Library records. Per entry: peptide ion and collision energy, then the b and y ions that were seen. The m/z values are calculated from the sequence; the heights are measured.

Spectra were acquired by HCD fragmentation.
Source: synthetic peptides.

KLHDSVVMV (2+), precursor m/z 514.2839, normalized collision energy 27
```text
118.086 ... 14.0 [y1]
242.186 ... 1.0 [b2]
249.127 ... 54.0 [y2]
340.690 ... 5.0 [b6²⁺]
348.195 ... 3.0 [y3]
379.245 ... 3.0 [b3]
390.224 ... 41.0 [b7²⁺]
455.744 ... 39.0 [b8²⁺]
494.272 ... 3.0 [b4]
581.304 ... 2.0 [b5]
680.373 ... 25.0 [b6]
779.441 ... 100.0 [b7]
786.381 ... 2.0 [y7]
910.482 ... 30.0 [b8]
```

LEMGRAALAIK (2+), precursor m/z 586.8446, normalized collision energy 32
```text
147.113 ... 62.0 [y1]
243.134 ... 16.0 [b2]
260.197 ... 25.0 [y2]
331.234 ... 10.0 [y3]
365.189 ... 4.0 [b7²⁺]
421.731 ... 8.0 [b8²⁺]
444.318 ... 2.0 [y4]
457.250 ... 10.0 [b9²⁺]
465.781 ... 22.0 [y9²⁺]
530.303 ... 7.0 [y10²⁺]
729.371 ... 12.0 [b7]
799.515 ... 4.0 [y8]
842.455 ... 23.0 [b8]
913.492 ... 100.0 [b9]
930.555 ... 13.0 [y9]
1026.576 ... 41.0 [b10]
1059.598 ... 5.0 [y10]
```

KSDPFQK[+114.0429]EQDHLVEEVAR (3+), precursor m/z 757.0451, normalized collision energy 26
```text
175.119 ... 8.0 [y1]
216.134 ... 5.0 [b2]
331.161 ... 33.0 [b3]
345.224 ... 4.0 [y3]
474.267 ... 8.0 [y4]
476.764 ... 9.0 [y8²⁺]
598.307 ... 5.0 [y10²⁺]
603.310 ... 16.0 [y5]
659.307 ... 6.0 [b10²⁺]
662.828 ... 6.0 [y11²⁺]
702.378 ... 26.0 [y6]
703.341 ... 8.0 [b6]
727.837 ... 17.0 [b11²⁺]
783.897 ... 11.0 [y12²⁺]
784.379 ... 24.0 [b12²⁺]
815.462 ... 19.0 [y7]
833.913 ... 11.0 [b13²⁺]
847.926 ... 8.0 [y13²⁺]
898.434 ... 5.0 [b14²⁺]
921.461 ... 6.0 [y14²⁺]
952.521 ... 8.0 [y8]
962.955 ... 7.0 [b15²⁺]
969.987 ... 100.0 [y15²⁺]
1012.490 ... 7.0 [b16²⁺]
1027.500 ... 19.0 [y16²⁺]
1071.016 ... 37.0 [y17²⁺]
1195.607 ... 4.0 [y10]
```

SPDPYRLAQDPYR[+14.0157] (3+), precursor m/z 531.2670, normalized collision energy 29
```text
185.092 ... 13.0 [b2]
189.135 ... 3.0 [y1]
225.129 ... 2.0 [y3²⁺]
300.119 ... 10.0 [b3]
449.251 ... 27.0 [y3]
516.783 ... 2.0 [y8²⁺]
564.278 ... 3.0 [y4]
572.275 ... 2.0 [b10²⁺]
598.315 ... 4.0 [y9²⁺]
646.841 ... 100.0 [y10²⁺]
692.336 ... 3.0 [y5]
704.354 ... 37.0 [y11²⁺]
752.881 ... 4.0 [y12²⁺]
```

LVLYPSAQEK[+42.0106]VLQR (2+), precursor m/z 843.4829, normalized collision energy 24
```text
175.119 ... 2.0 [y1]
213.160 ... 19.0 [b2]
303.178 ... 3.0 [y2]
326.244 ... 39.0 [b3]
416.262 ... 4.0 [y3]
489.307 ... 11.0 [b4]
515.330 ... 2.0 [y4]
599.333 ... 59.0 [y10²⁺]
680.865 ... 32.0 [y11²⁺]
685.436 ... 2.0 [y5]
737.407 ... 6.0 [y12²⁺]
814.478 ... 3.0 [y6]
942.537 ... 4.0 [y7]
1013.574 ... 3.0 [y8]
1100.606 ... 5.0 [y9]
1197.659 ... 100.0 [y10]
1360.722 ... 11.0 [y11]
1473.806 ... 5.0 [y12]
```

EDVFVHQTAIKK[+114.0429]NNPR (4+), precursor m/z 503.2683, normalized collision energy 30
```text
175.119 ... 3.0 [y1]
245.077 ... 6.0 [b2]
272.172 ... 7.0 [y2]
344.145 ... 1.0 [b3]
371.701 ... 3.0 [y5²⁺]
386.215 ... 3.0 [y3]
435.749 ... 13.0 [y6²⁺]
474.264 ... 100.0 [y11³⁺]
492.291 ... 11.0 [y7²⁺]
500.258 ... 11.0 [y4]
507.287 ... 51.0 [y12³⁺]
527.809 ... 11.0 [y8²⁺]
556.309 ... 100.0 [y13³⁺]
578.333 ... 23.0 [y9²⁺]
589.332 ... 25.0 [y14³⁺]
627.674 ... 10.0 [y15³⁺]
642.363 ... 39.0 [y10²⁺]
710.892 ... 45.0 [y11²⁺]
742.395 ... 11.0 [y5]
760.426 ... 9.0 [y12²⁺]
833.960 ... 5.0 [y13²⁺]
870.490 ... 6.0 [y6]
983.574 ... 1.0 [y7]
1054.612 ... 2.0 [y8]
1155.659 ... 2.0 [y9]
```

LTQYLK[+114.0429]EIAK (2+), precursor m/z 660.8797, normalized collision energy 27
```text
147.113 ... 20.0 [y1]
215.139 ... 28.0 [b2]
218.150 ... 25.0 [y2]
331.234 ... 11.0 [y3]
343.198 ... 19.0 [b3]
408.253 ... 3.0 [y6²⁺]
460.277 ... 26.0 [y4]
489.785 ... 4.0 [y7²⁺]
506.261 ... 18.0 [b4]
553.814 ... 41.0 [y8²⁺]
604.338 ... 59.0 [y9²⁺]
619.345 ... 9.0 [b5]
702.414 ... 60.0 [y5]
815.499 ... 62.0 [y6]
861.483 ... 6.0 [b6]
978.562 ... 100.0 [y7]
990.525 ... 5.0 [b7]
1103.609 ... 6.0 [b8]
1106.620 ... 45.0 [y8]
1174.647 ... 5.0 [b9]
1207.668 ... 10.0 [y9]
```

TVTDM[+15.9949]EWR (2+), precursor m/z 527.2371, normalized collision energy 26
```text
175.119 ... 3.0 [y1]
201.123 ... 31.0 [b2]
302.171 ... 2.0 [b3]
361.198 ... 7.0 [y2]
427.179 ... 13.0 [y6²⁺]
476.713 ... 2.0 [y7²⁺]
490.241 ... 3.0 [y3]
637.276 ... 10.0 [y4]
752.303 ... 12.0 [y5]
853.351 ... 100.0 [y6]
952.419 ... 1.0 [y7]
```

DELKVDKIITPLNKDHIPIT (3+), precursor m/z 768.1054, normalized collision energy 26
```text
245.077 ... 10.3 [b2]
330.202 ... 100.0 [y3]
443.286 ... 3.4 [y4]
527.811 ... 3.4 [b9²⁺]
574.327 ... 17.2 [y10²⁺]
578.335 ... 10.3 [b10²⁺]
585.324 ... 3.4 [b5]
624.851 ... 6.9 [y11²⁺]
681.393 ... 3.4 [y12²⁺]
700.351 ... 3.4 [b6]
909.030 ... 3.4 [y16²⁺]
930.515 ... 10.3 [b16²⁺]
941.530 ... 3.4 [b8]
973.078 ... 17.2 [y17²⁺]
987.057 ... 82.8 [b17²⁺]
1054.614 ... 3.4 [b9]
1147.647 ... 6.9 [y10]
1155.662 ... 6.9 [b10]
```

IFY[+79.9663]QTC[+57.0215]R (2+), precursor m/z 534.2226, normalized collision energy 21
```text
175.119 ... 5.0 [y1]
261.160 ... 42.0 [b2]
335.150 ... 6.0 [y2]
436.197 ... 12.0 [y3]
477.681 ... 79.0 [y6²⁺]
504.189 ... 14.0 [b3]
564.256 ... 17.0 [y4]
632.248 ... 4.0 [b4]
733.296 ... 2.0 [b5]
807.286 ... 100.0 [y5]
893.326 ... 1.0 [b6]
954.354 ... 29.0 [y6]
```